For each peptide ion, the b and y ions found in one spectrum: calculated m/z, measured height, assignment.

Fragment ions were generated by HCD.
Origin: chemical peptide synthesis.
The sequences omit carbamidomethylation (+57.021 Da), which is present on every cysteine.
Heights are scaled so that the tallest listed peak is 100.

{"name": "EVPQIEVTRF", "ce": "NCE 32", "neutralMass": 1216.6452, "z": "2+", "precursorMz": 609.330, "data": [[166.086, 2, "y1"], [229.118, 6, "b2"], [322.187, 3, "y2"], [423.235, 10, "y3"], [446.748, 2, "y7²⁺"], [495.274, 100, "y8²⁺"], [522.303, 16, "y4"], [567.314, 2, "b5"], [651.346, 46, "y5"], [764.430, 82, "y6"], [892.489, 25, "y7"], [989.541, 47, "y8"]]}

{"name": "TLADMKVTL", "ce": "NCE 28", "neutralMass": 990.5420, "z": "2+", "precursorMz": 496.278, "data": [[132.102, 12, "y1"], [215.139, 75, "b2"], [233.150, 11, "y2"], [286.176, 7, "b3"], [332.218, 1, "y3"], [401.203, 4, "b4"], [430.731, 1, "b8²⁺"], [445.754, 3, "y8²⁺"], [460.313, 8, "y4"], [532.244, 2, "b5"], [591.353, 22, "y5"], [660.339, 2, "b6"], [706.380, 23, "y6"], [759.407, 16, "b7"], [777.417, 100, "y7"], [860.455, 7, "b8"], [890.502, 4, "y8"]]}

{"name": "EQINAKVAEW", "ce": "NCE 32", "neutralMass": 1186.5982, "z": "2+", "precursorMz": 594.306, "data": [[205.097, 100, "y1"], [258.108, 64, "b2"], [334.140, 7, "y2"], [371.193, 6, "b3"], [405.177, 4, "y3"], [485.235, 3, "b4"], [556.273, 9, "b5"], [632.340, 26, "y5"], [703.377, 23, "y6"], [783.436, 7, "b7"], [817.420, 44, "y7"], [854.473, 8, "b8"], [930.504, 31, "y8"]]}

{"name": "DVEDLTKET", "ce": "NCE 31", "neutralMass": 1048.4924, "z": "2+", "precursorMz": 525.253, "data": [[120.066, 78, "y1"], [215.103, 100, "b2"], [344.145, 14, "b3"], [377.203, 39, "y3"], [418.206, 3, "y7²⁺"], [459.172, 12, "b4"], [478.251, 44, "y4"], [572.256, 8, "b5"], [591.335, 21, "y5"], [673.304, 8, "b6"], [706.362, 42, "y6"], [835.404, 84, "y7"], [930.441, 14, "b8"]]}

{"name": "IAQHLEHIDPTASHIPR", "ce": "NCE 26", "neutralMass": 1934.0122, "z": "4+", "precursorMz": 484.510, "data": [[185.128, 14, "b2"], [261.661, 10, "y4²⁺"], [272.172, 17, "y2"], [305.177, 7, "y5²⁺"], [385.256, 17, "y3"], [415.219, 21, "b7²⁺"], [439.746, 62, "y8²⁺"], [471.761, 3, "b8²⁺"], [495.932, 10, "y13³⁺"], [497.259, 21, "y9²⁺"], [517.595, 10, "b14³⁺"], [522.315, 10, "y4"], [529.275, 24, "b9²⁺"], [541.618, 45, "y14³⁺"], [553.801, 10, "y10²⁺"], [555.290, 3, "b15³⁺"], [584.304, 38, "y15³⁺"], [607.983, 100, "y16³⁺"], [609.347, 7, "y5"], [622.331, 3, "y11²⁺"], [663.844, 3, "b12²⁺"], [680.384, 7, "y6"], [686.852, 3, "y12²⁺"], [707.360, 10, "b13²⁺"], [743.394, 3, "y13²⁺"], [775.889, 3, "b14²⁺"], [811.924, 3, "y14²⁺"], [829.432, 7, "b7"], [878.484, 10, "y8"]]}

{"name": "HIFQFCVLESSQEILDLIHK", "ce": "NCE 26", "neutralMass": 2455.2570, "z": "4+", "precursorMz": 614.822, "data": [[147.113, 7, "y1"], [251.150, 5, "b2"], [263.642, 6, "b4²⁺"], [284.172, 10, "y2"], [337.176, 12, "b5²⁺"], [397.256, 5, "y3"], [398.219, 2, "b3"], [417.192, 20, "b6²⁺"], [466.726, 8, "b7²⁺"], [508.947, 7, "y13³⁺"], [510.340, 7, "y4"], [523.268, 4, "b8²⁺"], [526.277, 52, "b4"], [554.822, 1, "y9²⁺"], [595.313, 2, "y15³⁺"], [598.338, 10, "y10²⁺"], [625.367, 14, "y5"], [641.854, 38, "y11²⁺"], [644.336, 5, "y16³⁺"], [673.346, 39, "b5"], [706.375, 66, "y12²⁺"], [738.451, 22, "y6"], [762.917, 100, "y13²⁺"], [812.451, 51, "y14²⁺"], [833.376, 31, "b6"], [851.535, 11, "y7"], [892.467, 19, "y15²⁺"], [932.445, 31, "b7"], [980.578, 10, "y8"], [1045.529, 4, "b8"], [1108.636, 2, "y9"], [1195.668, 3, "y10"], [1282.700, 6, "y11"]]}

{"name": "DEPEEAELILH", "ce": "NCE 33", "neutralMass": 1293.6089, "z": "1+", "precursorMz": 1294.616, "data": [[156.077, 80, "y1"], [245.077, 7, "b2"], [269.161, 63, "y2"], [342.130, 6, "b3"], [382.245, 33, "y3"], [471.172, 13, "b4"], [495.329, 22, "y4"], [600.215, 25, "b5"], [624.372, 11, "y5"], [671.252, 41, "b6"], [695.409, 11, "y6"], [800.294, 100, "b7"], [824.451, 5, "y7"], [913.379, 77, "b8"], [1026.463, 23, "b9"], [1050.547, 12, "y9"], [1139.547, 4, "b10"], [1179.589, 2, "y10"]]}

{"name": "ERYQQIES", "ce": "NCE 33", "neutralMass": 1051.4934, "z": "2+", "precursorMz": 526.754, "data": [[106.050, 14, "y1"], [235.092, 6, "y2"], [286.151, 4, "b2"], [289.140, 4, "b4²⁺"], [353.169, 16, "b5²⁺"], [449.214, 6, "b3"], [577.273, 31, "b4"], [705.331, 100, "b5"], [818.416, 38, "b6"], [947.458, 13, "b7"]]}

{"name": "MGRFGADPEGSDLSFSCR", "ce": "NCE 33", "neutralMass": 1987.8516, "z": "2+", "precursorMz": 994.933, "data": [[175.119, 7, "y1"], [335.150, 2, "y2"], [345.170, 6, "b3"], [422.182, 2, "y3"], [569.250, 2, "y4"], [620.297, 1, "b6"], [656.282, 3, "y5"], [735.324, 100, "b7"], [769.366, 19, "y6"], [884.393, 1, "y7"], [961.420, 4, "b9"], [971.425, 1, "y8"], [1028.447, 8, "y9"], [1220.500, 7, "b12"], [1254.542, 61, "y11"], [1333.584, 1, "b13"], [1369.569, 1, "y12"], [1497.627, 2, "y14"], [1644.696, 2, "y15"]]}

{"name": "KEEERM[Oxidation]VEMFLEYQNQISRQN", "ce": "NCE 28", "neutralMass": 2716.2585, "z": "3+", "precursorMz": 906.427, "data": [[133.061, 26, "y1"], [261.119, 9, "y2"], [417.220, 28, "y3"], [459.721, 6, "b7²⁺"], [504.252, 100, "y4"], [524.242, 17, "b8²⁺"], [575.784, 11, "y9²⁺"], [589.763, 53, "b9²⁺"], [617.337, 72, "y5"], [663.297, 75, "b10²⁺"], [719.839, 60, "b11²⁺"], [745.395, 36, "y6"], [784.360, 74, "b12²⁺"], [859.438, 96, "y7"], [865.892, 23, "b13²⁺"], [900.423, 11, "y14²⁺"], [918.435, 9, "b7"], [929.921, 19, "b14²⁺"], [986.943, 8, "b15²⁺"], [987.497, 62, "y8"], [1047.478, 17, "b8"], [1150.560, 57, "y9"], [1178.518, 11, "b9"], [1279.603, 25, "y10"], [1325.586, 8, "b10"]]}

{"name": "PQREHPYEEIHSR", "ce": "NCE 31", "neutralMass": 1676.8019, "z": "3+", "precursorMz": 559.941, "data": [[175.119, 7, "y1"], [200.109, 2, "y3²⁺"], [262.151, 7, "y2"], [324.664, 22, "b5²⁺"], [373.191, 16, "b6²⁺"], [382.220, 2, "b3"], [399.210, 13, "y3"], [454.722, 17, "b7²⁺"], [467.225, 4, "y7²⁺"], [511.262, 8, "b4"], [512.294, 17, "y4"], [515.751, 96, "y8²⁺"], [519.244, 15, "b8²⁺"], [583.765, 17, "b9²⁺"], [640.307, 2, "b10²⁺"], [641.337, 21, "y5"], [648.321, 100, "b5"], [708.836, 2, "b11²⁺"], [726.853, 4, "y11²⁺"], [752.352, 6, "b12²⁺"], [770.379, 48, "y6"], [790.882, 9, "y12²⁺"], [933.442, 25, "y7"], [1030.495, 16, "y8"], [1166.522, 2, "b9"]]}

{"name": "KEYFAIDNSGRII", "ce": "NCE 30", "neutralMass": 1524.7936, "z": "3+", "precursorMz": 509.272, "data": [[132.102, 6, "y1"], [245.186, 2, "y2"], [258.145, 6, "b2"], [273.174, 2, "y5²⁺"], [320.160, 2, "b5²⁺"], [330.195, 2, "y6²⁺"], [401.287, 2, "y3"], [421.208, 8, "b3"], [444.251, 2, "y8²⁺"], [458.309, 38, "y4"], [534.753, 2, "b9²⁺"], [545.341, 39, "y5"], [568.277, 21, "b4"], [639.314, 100, "b5"], [641.315, 6, "b11²⁺"], [659.383, 41, "y6"], [697.857, 2, "b12²⁺"], [752.398, 15, "b6"], [774.410, 48, "y7"], [867.425, 12, "b7"], [887.495, 2, "y8"], [981.468, 2, "b8"]]}

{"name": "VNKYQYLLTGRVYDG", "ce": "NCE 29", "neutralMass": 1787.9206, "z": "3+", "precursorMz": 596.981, "data": [[191.066, 8, "y2"], [214.119, 5, "b2"], [342.214, 4, "b3"], [354.130, 3, "y3"], [384.188, 4, "y7²⁺"], [398.703, 10, "b6²⁺"], [440.730, 2, "y8²⁺"], [455.245, 5, "b7²⁺"], [505.277, 5, "b4"], [609.299, 2, "y5"], [633.336, 12, "b5"], [666.321, 43, "y6"], [668.872, 6, "b11²⁺"], [718.406, 3, "b12²⁺"], [767.368, 100, "y7"], [788.412, 6, "y13²⁺"], [796.399, 30, "b6"], [845.433, 9, "y14²⁺"], [880.452, 85, "y8"], [909.483, 23, "b7"], [993.536, 12, "y9"], [1022.567, 3, "b8"], [1156.600, 5, "y10"]]}